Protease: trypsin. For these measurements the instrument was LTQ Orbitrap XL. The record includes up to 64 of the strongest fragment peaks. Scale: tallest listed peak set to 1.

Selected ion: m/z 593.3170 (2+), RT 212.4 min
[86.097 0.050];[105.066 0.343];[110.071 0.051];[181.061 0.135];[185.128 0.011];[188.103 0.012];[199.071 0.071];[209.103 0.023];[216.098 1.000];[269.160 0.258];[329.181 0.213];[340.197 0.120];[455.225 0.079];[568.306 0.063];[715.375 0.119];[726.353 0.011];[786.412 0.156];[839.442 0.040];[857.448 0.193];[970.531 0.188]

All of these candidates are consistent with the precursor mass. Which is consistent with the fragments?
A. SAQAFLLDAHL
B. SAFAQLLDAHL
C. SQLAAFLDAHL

Pick C, SQLAAFLDAHL. Matching b and y ions: 4 for A, 4 for B and 10 for C.

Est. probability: 85%
Lower-ranked matches: SQLAAFLDAHI - 10%
Annotated peaks (best match): 216.098 b2 | 269.160 y2 | 329.181 b3 | 857.448 y8 | 970.531 y9 | 786.412 y7 | 340.197 y3 | 715.375 y6 | 455.225 y4 | 199.071 b2-NH3 | 568.306 y5 | 110.071 Imm-H | 86.097 Imm-L/I | 839.442 y8-H2O | 209.103 AH internal | 188.103 a2 | 185.128 LA internal